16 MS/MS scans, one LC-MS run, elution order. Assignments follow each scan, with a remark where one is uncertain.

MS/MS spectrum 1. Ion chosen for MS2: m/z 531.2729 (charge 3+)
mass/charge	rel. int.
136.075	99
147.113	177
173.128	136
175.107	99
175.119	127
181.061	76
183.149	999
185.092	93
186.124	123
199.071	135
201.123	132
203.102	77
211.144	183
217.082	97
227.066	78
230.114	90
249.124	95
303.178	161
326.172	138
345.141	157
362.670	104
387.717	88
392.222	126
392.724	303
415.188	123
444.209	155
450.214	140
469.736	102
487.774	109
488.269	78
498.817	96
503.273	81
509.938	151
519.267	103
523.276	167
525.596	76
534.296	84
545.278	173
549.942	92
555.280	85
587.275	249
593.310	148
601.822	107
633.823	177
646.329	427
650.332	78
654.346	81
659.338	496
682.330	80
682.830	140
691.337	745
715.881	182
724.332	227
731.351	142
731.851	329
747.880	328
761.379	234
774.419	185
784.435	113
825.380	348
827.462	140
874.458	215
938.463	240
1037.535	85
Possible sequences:
* PIDTQVITHHM[Oxidation]QR: 99%
Calculated monoisotopic mass: 1590.7937 Da
Peak identities: 183.149 a2 | 691.337 y11^2+ | 659.338 y11-CH4SO^2+ | 825.380 y6 | 747.880 y12^2+ | 587.275 y4 | 938.463 y7 | 761.379 y6-CH4SO | 724.332 y5 | 211.144 b2 | 715.881 y12-CH4SO^2+ | 633.823 y10^2+ | 523.276 y4-CH4SO | 303.178 y2 | 345.141 int(DTQ) | 444.209 int(DTQV) | 509.938 precursor-CH4SO^3+ | 450.214 y3 | 682.830 y11-NH3^2+ | 326.172 b3 | 199.071 int(DT-H2O) | 175.119 y1 | 601.822 y10-CH4SO^2+ | 362.670 y5^2+ | 519.267 y8^2+ | 469.736 y7^2+ | 217.082 int(DT) | 230.114 int(TQ) | 1037.535 y8 | 555.280 b5 | 503.273 b9^2+ | 654.346 b6 | 682.330 y11-H2O^2+ | 525.596 precursor-NH3^3+

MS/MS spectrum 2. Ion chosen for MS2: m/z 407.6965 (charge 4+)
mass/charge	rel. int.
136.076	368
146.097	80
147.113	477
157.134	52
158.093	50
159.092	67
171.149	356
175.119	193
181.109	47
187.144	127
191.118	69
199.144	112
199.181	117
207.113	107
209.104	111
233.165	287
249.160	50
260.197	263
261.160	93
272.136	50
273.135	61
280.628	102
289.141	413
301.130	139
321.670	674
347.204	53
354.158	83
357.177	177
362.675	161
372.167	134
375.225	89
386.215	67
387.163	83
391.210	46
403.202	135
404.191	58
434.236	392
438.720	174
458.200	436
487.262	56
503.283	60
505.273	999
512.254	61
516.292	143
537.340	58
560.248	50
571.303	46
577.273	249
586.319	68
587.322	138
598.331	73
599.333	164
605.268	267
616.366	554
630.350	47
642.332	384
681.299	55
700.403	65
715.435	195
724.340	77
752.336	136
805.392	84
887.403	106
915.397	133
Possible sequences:
* ADRN[Deamidated]FFAYHASTAR: 95%
Calculated monoisotopic mass: 1626.7539 Da
Peak identities: 505.273 y5 | 321.670 y6^2+ | 458.200 b4 | 434.236 y4 | 642.332 y6 | 136.076 imm. Y | 605.268 b5 | 577.273 y10-NH3^2+ | 175.119 y1 | 438.720 y8^2+ | 301.130 int(YH) | 752.336 b6 | 403.202 y7^2+ | 372.167 int(AYH) | 209.104 int(HA) | 805.392 y7 | 387.163 int(DRN[Deamidated]) | 724.340 a6 | 512.254 y9^2+ | 273.135 int(YH-CO) | 487.262 y5-H2O | 347.204 y3 | 158.093 y1-NH3 | 272.136 int(DR) | 181.109 int(HA-CO)

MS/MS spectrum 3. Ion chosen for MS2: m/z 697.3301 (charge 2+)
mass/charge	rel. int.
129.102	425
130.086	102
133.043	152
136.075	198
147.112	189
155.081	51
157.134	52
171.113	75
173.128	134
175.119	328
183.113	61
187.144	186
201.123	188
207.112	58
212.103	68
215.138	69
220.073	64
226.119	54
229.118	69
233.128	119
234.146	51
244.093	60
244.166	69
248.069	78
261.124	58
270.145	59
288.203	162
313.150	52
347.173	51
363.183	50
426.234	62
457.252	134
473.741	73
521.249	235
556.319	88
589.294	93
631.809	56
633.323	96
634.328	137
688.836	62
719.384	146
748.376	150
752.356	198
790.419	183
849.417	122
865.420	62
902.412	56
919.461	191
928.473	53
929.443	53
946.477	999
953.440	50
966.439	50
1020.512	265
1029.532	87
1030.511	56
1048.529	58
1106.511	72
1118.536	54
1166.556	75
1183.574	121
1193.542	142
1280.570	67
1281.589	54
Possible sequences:
* LSSC[Carbamidomethyl]PTNLGTGMR: 99%
Calculated monoisotopic mass: 1392.6490 Da
Peak identities: 946.477 y9 | 175.119 y1 | 521.249 y5 | 201.123 b2 | 133.043 imm. C(cam) | 748.376 y7 | 1193.542 y11 | 634.328 y6 | 173.128 a2 | 849.417 y8 | 473.741 y9^2+ | 1106.511 y10 | 1280.570 y12 | 426.234 int(PTNL) | 183.113 b2-H2O | 270.145 b3-H2O | 928.473 y9-H2O | 929.443 y9-NH3 | 313.150 int(PTN) | 363.183 y3

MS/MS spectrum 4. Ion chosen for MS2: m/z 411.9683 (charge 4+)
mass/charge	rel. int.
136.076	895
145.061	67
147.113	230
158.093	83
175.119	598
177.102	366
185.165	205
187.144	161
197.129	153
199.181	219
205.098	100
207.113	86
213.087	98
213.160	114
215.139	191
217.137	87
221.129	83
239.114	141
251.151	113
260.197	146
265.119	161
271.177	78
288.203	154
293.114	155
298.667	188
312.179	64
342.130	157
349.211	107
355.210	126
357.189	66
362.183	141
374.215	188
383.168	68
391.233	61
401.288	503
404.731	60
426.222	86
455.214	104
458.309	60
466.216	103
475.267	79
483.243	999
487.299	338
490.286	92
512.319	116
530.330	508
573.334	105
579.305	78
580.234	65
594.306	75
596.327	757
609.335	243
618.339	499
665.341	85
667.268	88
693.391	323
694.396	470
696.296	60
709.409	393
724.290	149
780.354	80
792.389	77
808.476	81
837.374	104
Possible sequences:
* GSTHPDELVLLGNHR: 99%
Calculated monoisotopic mass: 1643.8380 Da
Peak identities: 483.243 y4 | 596.327 y5 | 175.119 y1 | 709.409 y6 | 298.667 y5^2+ | 342.130 int(PDE) | 724.290 b7 | 355.210 y6^2+ | 837.374 b8 | 455.214 int(PDEL) | 466.216 y4-NH3 | 426.222 y3 | 158.093 y1-NH3 | 808.476 y7 | 579.305 y5-NH3 | 383.168 b4 | 145.061 b2 | 312.179 y2 | 696.296 a7

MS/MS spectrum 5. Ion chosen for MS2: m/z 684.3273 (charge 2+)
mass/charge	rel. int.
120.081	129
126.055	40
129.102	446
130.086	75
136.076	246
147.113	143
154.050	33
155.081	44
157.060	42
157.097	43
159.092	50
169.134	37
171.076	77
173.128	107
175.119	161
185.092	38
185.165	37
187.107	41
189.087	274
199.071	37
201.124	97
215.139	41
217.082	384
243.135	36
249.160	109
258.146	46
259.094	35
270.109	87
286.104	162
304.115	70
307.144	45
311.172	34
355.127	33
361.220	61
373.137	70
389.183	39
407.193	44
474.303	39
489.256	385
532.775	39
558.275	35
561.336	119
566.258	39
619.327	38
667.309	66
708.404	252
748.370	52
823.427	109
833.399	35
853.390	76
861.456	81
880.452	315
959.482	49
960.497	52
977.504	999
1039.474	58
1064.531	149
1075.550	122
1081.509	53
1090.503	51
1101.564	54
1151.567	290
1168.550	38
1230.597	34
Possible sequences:
* SESSPGDFSLSVR: 99%
Calculated monoisotopic mass: 1366.6365 Da
Peak identities: 977.504 y9 | 489.256 y9^2+ | 217.082 b2 | 880.452 y8 | 1151.567 y11 | 189.087 a2 | 708.404 y6 | 286.104 b3-H2O | 175.119 y1 | 1064.531 y10 | 120.081 imm. F | 561.336 y5 | 823.427 y7 | 173.128 int(SL-CO) | 201.124 int(SL) | 270.109 int(PGD) | 373.137 b4-H2O | 304.115 b3 | 361.220 y3 | 155.081 int(PG) | 157.097 int(SP-CO) | 187.107 int(SV) | 532.775 y10^2+ | 474.303 y4 | 185.092 int(SP) | 199.071 b2-H2O

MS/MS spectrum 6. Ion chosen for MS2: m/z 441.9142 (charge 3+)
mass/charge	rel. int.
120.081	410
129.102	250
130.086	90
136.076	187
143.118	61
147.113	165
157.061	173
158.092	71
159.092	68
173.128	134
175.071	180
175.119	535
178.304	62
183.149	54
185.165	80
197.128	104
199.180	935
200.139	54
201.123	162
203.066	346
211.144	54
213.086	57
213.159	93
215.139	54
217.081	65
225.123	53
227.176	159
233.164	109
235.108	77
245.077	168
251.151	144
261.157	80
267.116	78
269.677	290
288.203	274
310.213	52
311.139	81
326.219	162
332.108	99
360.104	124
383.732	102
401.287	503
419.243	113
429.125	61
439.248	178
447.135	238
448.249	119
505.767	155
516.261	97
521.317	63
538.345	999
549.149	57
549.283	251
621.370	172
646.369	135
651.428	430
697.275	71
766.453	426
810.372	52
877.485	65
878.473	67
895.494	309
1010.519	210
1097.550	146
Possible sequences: no reliable match

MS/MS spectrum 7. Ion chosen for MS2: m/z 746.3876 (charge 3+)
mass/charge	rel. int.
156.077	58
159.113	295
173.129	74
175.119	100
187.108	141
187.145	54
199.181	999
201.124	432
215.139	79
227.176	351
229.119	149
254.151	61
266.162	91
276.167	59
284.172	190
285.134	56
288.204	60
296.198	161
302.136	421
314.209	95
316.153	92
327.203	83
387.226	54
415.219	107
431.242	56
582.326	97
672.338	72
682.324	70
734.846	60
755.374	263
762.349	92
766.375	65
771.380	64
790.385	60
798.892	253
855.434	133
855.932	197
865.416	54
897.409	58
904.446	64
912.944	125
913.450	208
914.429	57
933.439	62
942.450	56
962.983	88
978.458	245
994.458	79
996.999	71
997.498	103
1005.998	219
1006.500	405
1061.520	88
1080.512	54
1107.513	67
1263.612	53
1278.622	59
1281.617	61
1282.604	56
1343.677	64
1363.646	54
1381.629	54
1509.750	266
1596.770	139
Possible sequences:
* ILDGQISASSEHSSSLAAIHGR as its M+1 isotope: 60%
* another sequence or form: 40%
Peak identities: 199.181 a2 | 227.176 b2 | 1509.750 y15 | 755.374 y15^2+ | 798.892 y16^2+ | 855.932 y17^2+ isotope | 1596.770 y16 | 855.434 y17^2+ | 175.119 y1 | 314.209 a3 | 790.385 y16-NH3^2+

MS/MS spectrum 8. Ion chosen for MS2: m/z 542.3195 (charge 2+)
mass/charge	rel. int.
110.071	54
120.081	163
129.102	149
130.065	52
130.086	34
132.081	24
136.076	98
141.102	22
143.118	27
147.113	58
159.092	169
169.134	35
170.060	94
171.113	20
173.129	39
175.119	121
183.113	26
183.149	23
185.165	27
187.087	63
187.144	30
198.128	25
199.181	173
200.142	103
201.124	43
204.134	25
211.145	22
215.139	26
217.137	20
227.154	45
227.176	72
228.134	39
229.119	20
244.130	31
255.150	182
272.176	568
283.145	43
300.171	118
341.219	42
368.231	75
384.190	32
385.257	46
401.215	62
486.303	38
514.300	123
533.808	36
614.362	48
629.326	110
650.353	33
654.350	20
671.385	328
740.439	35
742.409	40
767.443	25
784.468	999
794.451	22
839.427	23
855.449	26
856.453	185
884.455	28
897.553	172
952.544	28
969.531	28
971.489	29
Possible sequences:
* WLLGQTPIR: 99%
Calculated monoisotopic mass: 1082.6237 Da
Peak identities: 784.468 y7 | 272.176 a2 | 671.385 y6 | 199.181 int(LL-CO) | 897.553 y8 | 159.092 imm. W | 175.119 y1 | 300.171 b2 | 368.231 y3-NH3 | 227.176 int(LL) | 614.362 y5 | 385.257 y3 | 486.303 y4 | 533.808 precursor-NH3^2+ | 384.190 int(GQTP) | 143.118 int(LG-CO) | 767.443 y7-NH3 | 183.149 int(PI-CO) | 211.145 int(PI) | 171.113 int(LG)

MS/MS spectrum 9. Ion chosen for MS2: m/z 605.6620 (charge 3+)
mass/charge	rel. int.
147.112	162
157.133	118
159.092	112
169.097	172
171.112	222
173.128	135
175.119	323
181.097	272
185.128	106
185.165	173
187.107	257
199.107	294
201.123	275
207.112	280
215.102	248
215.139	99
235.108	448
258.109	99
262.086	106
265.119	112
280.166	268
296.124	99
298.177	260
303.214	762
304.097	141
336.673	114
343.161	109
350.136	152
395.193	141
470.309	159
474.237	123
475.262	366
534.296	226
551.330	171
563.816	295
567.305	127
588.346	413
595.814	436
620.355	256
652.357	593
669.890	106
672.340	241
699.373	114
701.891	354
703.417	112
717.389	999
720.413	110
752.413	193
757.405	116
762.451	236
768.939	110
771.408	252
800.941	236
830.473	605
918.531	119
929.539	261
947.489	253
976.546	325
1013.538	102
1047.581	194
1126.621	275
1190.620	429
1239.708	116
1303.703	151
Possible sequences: no confident match

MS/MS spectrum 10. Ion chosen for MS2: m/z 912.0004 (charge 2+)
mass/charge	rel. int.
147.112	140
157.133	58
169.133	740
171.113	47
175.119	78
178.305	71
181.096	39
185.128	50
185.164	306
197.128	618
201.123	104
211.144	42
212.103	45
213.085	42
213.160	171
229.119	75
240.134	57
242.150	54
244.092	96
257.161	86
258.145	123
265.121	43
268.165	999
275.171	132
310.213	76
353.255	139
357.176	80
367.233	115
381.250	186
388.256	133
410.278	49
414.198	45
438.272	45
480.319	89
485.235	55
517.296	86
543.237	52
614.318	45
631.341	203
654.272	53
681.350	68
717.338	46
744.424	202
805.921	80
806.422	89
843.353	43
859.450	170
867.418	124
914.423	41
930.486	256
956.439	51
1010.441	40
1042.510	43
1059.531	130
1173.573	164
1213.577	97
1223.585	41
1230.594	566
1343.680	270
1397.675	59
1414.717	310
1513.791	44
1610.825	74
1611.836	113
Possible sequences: not identified

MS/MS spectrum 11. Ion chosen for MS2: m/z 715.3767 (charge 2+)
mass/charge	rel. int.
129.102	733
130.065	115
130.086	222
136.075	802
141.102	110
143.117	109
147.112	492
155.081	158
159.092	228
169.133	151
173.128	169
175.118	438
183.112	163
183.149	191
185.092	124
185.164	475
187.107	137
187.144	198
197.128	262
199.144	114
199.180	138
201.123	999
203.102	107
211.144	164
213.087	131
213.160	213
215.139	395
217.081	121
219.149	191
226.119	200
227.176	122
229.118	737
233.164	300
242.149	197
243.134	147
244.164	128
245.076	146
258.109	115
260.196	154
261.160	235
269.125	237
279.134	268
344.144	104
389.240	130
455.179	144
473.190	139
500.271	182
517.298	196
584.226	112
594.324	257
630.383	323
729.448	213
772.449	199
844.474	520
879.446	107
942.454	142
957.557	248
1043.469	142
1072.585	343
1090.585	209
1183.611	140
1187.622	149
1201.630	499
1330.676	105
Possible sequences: none found

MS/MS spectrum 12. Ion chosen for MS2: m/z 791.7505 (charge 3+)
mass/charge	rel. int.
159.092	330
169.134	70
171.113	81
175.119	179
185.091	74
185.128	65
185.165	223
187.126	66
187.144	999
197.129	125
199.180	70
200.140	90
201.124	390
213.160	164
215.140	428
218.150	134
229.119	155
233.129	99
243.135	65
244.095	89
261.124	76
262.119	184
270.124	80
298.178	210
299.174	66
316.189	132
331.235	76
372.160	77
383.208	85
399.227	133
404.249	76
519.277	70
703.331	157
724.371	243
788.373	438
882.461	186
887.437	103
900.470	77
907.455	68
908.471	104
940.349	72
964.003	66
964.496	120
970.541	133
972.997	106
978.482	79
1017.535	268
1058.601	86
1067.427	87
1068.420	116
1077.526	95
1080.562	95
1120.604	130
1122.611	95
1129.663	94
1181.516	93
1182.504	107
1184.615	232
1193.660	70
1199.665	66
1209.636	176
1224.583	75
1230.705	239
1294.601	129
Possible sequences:
* TITIEGDGN[Deamidated]QLTAEELKDIIAK: 75%
* TITIEGDGNQ[Deamidated]LTAEELKDIIAK: 10%
* another sequence or form: 15%
The fragments leave the site open.
Peak identities, taking the likeliest candidate: 187.144 a2 | 215.140 b2 | 201.124 y2-NH3 | 1230.705 y11 | 298.178 b3-H2O | 218.150 y2 | 316.189 b3 | 197.129 b2-H2O | 964.496 y18-NH3^2+ | 972.997 y18^2+ | 908.471 y17^2+ | 1129.663 y10 | 200.140 y2-H2O | 1058.601 y9 | 331.235 y3 | 964.003 y18-H2O^2+

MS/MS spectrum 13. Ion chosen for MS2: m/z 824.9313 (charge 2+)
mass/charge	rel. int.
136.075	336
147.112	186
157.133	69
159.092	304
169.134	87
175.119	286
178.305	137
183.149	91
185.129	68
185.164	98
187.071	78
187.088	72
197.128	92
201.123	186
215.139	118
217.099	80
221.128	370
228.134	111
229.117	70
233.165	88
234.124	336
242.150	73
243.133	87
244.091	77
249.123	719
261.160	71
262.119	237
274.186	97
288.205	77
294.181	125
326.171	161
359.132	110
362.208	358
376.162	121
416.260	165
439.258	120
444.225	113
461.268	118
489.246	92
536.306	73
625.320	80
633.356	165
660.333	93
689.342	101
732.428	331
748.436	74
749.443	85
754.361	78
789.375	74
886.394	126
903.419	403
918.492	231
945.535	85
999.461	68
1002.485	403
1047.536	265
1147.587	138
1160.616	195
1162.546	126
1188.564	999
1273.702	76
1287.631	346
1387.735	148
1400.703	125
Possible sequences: unassigned

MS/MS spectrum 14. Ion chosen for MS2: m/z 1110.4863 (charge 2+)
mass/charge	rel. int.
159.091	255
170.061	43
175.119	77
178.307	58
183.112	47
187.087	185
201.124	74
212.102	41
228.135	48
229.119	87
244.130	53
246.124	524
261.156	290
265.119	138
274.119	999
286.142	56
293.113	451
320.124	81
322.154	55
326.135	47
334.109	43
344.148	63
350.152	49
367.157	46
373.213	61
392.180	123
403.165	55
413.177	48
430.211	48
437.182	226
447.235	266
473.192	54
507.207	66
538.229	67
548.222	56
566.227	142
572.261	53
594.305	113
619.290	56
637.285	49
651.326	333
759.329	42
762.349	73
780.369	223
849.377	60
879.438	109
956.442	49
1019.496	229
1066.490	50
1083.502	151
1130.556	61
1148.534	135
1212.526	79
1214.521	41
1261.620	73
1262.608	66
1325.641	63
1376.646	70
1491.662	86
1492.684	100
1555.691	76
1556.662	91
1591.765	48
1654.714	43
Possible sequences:
* SWYEVEDLEGMVEGFWNK as its M+2 isotope: 90%
Calculated monoisotopic mass: 2216.9725 Da
Peak identities: 274.119 b2 | 246.124 a2 | 293.113 int(YE) | 651.326 y5 | 261.156 y2 | 447.235 y3 | 159.091 imm. W | 437.182 b3 | 780.369 y6 | 566.227 b4 | 265.119 int(YE-CO) | 392.180 int(YEV) | 594.305 y4 | 879.438 y7 | 229.119 int(EV) | 201.124 int(EV-CO) | 538.229 a4 | 344.148 int(VED) | 286.142 int(VEG) | 322.154 int(WY-CO) | 473.192 int(EVED) | 244.130 y2-NH3 | 350.152 int(WY) | 430.211 y3-NH3 | 326.135 int(VED-H2O)

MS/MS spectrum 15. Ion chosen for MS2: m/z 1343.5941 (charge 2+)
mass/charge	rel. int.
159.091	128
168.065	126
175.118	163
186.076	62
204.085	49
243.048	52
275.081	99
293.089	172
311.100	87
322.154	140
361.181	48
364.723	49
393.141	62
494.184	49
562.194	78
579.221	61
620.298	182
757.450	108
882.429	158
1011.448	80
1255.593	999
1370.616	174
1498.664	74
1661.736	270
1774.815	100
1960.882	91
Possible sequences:
* WYNEFGEVYQDPFEYVGTTADR: 90%
Calculated monoisotopic mass: 2685.1660 Da
Peak identities: 1255.593 y11 | 1661.736 y14 | 620.298 y6 | 1370.616 y12 | 175.118 y1 | 882.429 y8 | 322.154 a2 | 159.091 imm. W | 1498.664 y13 | 361.181 y3

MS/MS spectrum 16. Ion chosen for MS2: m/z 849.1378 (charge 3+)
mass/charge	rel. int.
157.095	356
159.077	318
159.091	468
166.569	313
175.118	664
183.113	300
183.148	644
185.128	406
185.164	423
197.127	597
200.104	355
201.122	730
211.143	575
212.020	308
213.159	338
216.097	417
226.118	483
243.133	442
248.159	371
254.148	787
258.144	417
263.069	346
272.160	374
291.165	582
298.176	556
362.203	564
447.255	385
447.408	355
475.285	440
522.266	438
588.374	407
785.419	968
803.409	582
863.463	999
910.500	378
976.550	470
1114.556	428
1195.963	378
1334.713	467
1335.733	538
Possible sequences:
* GTLMELGISPIVTSGLIM[Oxidation]QLLAGSK: 90%
Calculated monoisotopic mass: 2544.3907 Da
Peak identities: 863.463 y8 | 254.148 b3-H2O | 291.165 y3 | 362.203 y4 | 298.176 int(ISP) | 976.550 y9 | 1334.713 y13 | 475.285 y5 | 258.144 int(GIS) | 216.097 int(AGS) | 588.374 y6 | 272.160 b3 | 159.077 b2

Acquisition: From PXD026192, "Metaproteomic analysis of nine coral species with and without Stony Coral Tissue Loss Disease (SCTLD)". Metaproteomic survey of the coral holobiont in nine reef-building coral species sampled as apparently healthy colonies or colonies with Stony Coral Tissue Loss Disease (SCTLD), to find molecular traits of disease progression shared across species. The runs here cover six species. Coral skeleton with tissue was lysed in 5% SDS by brushing and tip sonication, then reduced (DTT), alkylated (CAA) and trypsin-digested on micro S-traps; label-free bottom-up LC-MS/MS on an Orbitrap Fusion Lumos. Recorded for this sample: organism: Meandrina meandrites; material: coral nubbin (tissue with skeleton). Enzyme: trypsin. Which instrument? Orbitrap Fusion Lumos.